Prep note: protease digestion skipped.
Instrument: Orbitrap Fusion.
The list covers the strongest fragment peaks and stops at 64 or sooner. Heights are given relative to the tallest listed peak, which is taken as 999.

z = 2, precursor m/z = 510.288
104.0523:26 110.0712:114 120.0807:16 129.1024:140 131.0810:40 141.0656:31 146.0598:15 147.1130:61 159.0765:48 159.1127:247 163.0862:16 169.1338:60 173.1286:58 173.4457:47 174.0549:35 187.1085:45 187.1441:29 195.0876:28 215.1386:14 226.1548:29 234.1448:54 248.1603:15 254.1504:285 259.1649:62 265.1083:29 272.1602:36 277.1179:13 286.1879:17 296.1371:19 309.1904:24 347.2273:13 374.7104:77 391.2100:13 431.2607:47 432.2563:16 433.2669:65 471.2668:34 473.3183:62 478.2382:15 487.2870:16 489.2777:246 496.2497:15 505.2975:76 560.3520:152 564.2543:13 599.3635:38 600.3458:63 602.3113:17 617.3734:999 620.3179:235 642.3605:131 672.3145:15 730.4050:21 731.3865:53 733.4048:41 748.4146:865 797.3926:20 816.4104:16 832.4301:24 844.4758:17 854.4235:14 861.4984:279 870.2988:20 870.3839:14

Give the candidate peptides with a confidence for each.
GTLMGSGLRK (high, 99%)

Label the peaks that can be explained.
104.05 -> imm(M) | 129.10 -> y1-H2O | 131.08 -> a2 | 141.07 -> b2-H2O | 147.11 -> y1 | 159.08 -> b2 | 187.14 -> int. TL-CO | 215.14 -> int. TL | 254.15 -> b3-H2O | 272.16 -> b3 | 286.19 -> y2-NH3 | 309.19 -> y6++ | 374.71 -> y7++ | 473.32 -> y4 | 560.35 -> y5 | 599.36 -> y6-H2O | 600.35 -> y6-NH3 | 617.37 -> y6 | 730.41 -> y7-H2O | 731.39 -> y7-NH3 | 748.41 -> y7 | 844.48 -> y8-NH3 | 861.50 -> y8

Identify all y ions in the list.
y1, y4, y5, y6, y7 and y8.